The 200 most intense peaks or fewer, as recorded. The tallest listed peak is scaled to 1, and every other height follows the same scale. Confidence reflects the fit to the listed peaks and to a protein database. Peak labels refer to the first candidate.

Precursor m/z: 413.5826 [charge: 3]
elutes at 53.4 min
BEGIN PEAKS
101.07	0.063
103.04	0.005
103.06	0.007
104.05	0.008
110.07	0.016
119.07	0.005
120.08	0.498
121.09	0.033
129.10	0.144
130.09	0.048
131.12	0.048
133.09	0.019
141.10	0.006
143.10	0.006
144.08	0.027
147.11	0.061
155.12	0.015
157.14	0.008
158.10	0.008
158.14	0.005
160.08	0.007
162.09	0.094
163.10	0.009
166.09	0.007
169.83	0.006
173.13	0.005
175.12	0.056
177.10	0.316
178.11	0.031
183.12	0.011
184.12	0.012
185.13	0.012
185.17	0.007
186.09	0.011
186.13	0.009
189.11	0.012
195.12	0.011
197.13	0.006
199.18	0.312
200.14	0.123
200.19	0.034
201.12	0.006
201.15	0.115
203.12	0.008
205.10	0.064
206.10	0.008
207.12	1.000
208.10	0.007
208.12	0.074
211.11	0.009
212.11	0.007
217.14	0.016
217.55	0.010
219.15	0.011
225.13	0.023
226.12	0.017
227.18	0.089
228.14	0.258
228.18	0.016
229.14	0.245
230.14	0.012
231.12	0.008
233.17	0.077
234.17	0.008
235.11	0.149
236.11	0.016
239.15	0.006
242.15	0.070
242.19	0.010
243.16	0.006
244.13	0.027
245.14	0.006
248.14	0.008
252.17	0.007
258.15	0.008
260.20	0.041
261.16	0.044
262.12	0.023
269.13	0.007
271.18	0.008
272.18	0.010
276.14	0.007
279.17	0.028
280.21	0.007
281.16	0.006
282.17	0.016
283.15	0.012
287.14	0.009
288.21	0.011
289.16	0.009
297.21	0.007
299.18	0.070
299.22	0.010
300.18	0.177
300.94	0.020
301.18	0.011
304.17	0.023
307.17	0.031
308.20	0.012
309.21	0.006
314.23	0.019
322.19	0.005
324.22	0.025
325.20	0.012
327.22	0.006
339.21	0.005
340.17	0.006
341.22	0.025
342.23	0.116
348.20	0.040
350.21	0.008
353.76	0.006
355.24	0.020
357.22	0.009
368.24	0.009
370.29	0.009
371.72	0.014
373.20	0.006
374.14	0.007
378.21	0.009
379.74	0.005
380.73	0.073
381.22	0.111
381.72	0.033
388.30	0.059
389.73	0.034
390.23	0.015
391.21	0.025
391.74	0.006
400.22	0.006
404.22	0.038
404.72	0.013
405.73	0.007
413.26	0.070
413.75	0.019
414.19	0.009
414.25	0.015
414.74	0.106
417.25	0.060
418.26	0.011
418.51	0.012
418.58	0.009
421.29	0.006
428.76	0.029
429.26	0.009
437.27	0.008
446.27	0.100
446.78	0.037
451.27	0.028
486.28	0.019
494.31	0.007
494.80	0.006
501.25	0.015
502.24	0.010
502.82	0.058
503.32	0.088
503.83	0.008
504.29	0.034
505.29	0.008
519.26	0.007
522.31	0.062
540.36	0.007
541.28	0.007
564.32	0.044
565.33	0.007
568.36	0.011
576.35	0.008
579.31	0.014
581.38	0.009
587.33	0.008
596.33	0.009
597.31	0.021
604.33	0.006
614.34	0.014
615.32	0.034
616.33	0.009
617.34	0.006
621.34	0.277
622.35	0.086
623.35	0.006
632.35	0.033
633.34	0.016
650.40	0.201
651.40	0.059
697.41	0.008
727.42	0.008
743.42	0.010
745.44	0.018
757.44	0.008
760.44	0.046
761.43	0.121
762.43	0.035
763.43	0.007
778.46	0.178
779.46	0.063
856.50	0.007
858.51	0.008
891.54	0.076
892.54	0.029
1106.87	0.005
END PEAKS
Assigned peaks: y1 +K 147.11 | y2 +L 260.20 | y3 +K 388.30 | y4 +D 503.32 | y4^2 252.17 | y5 +F 650.40 | y6 +Q 778.46 | y6^2 389.73 | y7 +L 891.54 | y7^2 446.27 | y8^2 +L 502.82 | y9^2 +F 576.35 | b2 +SF 235.11 | b3 +L 348.20 | y1-H2O 129.10 | y1-NH3 130.09 | y3-H2O 370.29 | y6-H2O 760.44 | y6-NH3 761.43 | y6-H2O^2 380.73 | y6-NH3^2 381.22 | y7-H2O^2 437.27 | y8-NH3^2 494.31 | a2 207.12 | LL-CO internal 199.18 | LL internal 227.18 | FL-CO internal 233.17 | LQ internal 242.15 | DK internal 244.13 | QF-CO internal 248.14 | FL internal 261.16 | QF internal 276.14 | LLQ internal 355.24 | DKL internal 357.22 | FDKL internal 504.29 | QFDK internal 519.26 | imm(Q) 101.07 | imm(F) 120.08 | imm(F)+i 121.09 | LL-CO internal+i 200.19 | a2+i 208.12 | LL internal+i 228.18 | FL-CO internal+i 234.17 | b2+i 236.11 | LQ internal+i 243.16 | DK internal+i 245.14 | y6-NH3^2+i 381.72 | y7^2+i 446.78 | FDKL internal+i 505.29 | y5+i 651.40 | y6-NH3+i 762.43 | y6-NH3+2i 763.43 | y6+i 779.46 | y7+i 892.54
Match: SFLLQFDKLK (very strong)
Modifications: none; Monoisotopic mass: 1237.7071 Da; Precursor error: +15.2 ppm; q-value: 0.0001; Measured neutral mass: 1237.726 Da

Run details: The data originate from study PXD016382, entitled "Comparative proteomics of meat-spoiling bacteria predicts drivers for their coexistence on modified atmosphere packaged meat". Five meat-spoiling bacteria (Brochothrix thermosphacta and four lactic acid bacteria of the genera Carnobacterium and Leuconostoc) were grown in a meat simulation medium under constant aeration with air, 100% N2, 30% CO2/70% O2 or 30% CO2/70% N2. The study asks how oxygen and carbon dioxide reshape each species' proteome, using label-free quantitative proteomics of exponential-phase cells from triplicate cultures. The protein sample was treated with trypsin for digestion. Fragmentation by HCD; spectra measured on Q Exactive HF-X.